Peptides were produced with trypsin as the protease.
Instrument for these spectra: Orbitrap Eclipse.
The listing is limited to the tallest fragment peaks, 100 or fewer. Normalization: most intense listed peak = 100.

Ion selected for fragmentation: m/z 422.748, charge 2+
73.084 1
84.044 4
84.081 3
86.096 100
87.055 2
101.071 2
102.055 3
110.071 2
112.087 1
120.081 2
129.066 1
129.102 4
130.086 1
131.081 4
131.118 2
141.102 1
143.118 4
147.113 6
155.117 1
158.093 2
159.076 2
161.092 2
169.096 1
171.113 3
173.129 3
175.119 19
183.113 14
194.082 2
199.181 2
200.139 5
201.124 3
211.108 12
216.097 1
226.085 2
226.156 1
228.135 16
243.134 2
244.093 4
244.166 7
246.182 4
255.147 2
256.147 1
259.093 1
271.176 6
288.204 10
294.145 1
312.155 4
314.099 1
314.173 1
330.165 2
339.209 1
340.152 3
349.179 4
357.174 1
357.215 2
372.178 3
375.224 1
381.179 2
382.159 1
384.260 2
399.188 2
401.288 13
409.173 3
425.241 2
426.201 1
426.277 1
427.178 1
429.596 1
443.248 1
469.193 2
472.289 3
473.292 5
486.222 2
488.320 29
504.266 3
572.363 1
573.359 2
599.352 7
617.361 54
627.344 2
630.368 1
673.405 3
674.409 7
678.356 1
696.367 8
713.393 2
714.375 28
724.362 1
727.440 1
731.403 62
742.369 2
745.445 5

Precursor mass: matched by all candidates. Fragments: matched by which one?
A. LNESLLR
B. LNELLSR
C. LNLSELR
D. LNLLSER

Choose A, LNESLLR. Ion matches (b and y): 8 for A, 6 for B, 5 for C and 4 for D.

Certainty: 0.99
Peak identities: 86.096 = imm L/I | 731.403 = y_6 | 617.361 = y_5 | 488.320 = y_4 | 714.375 = y_6-17 | 175.119 = y_1 | 228.135 = b_2 | 183.113 = internal SL-18 | 401.288 = y_3 | 211.108 = b_2-17 | 288.204 = y_2 | 599.352 = y_5-18 | 271.176 = y_2-17 | 200.139 = a_2 | 84.044 = imm E-18 | 312.155 = internal ESL-18 | 244.093 = internal NE | 340.152 = b_3-17 | 173.129 = internal SL-28 | 201.124 = internal SL | 102.055 = imm E | 330.165 = internal ESL | 158.093 = y_1-17 | 87.055 = imm N | 713.393 = y_6-18 | 384.260 = y_3-17 | 216.097 = internal NE-28 | 112.087 = imm R-17 | 357.174 = b_3 | 426.201 = b_4-18 | 427.178 = b_4-17 | 443.248 = internal ESLL